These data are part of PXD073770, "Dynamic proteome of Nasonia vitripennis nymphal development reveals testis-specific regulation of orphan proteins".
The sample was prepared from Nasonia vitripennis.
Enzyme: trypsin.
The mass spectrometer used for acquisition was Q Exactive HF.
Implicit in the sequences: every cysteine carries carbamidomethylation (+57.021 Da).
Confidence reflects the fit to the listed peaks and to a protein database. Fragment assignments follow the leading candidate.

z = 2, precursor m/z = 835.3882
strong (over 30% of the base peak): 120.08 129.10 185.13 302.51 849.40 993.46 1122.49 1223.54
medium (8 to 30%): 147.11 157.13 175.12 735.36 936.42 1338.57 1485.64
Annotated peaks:
175.12 y(1)+
735.36 y(7)+
849.40 y(8)+
936.42 y(9)+
993.46 y(10)+
1122.49 y(11)+
1223.54 y(12)+
1338.57 y(13)+
1485.64 y(14)+
185.13 b(2)+
157.13 a(2)+
120.08 imm(F)
Best candidate: IAFDTEGSNSSDVTAR (prob. 0.99)
Modifications: none | Calculated mass: 1668.7591 Da | Precursor mass error: +1.6 ppm | Intensity explained: 84% | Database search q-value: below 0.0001 | Stretches of unproven order: I1-A2, S10-A15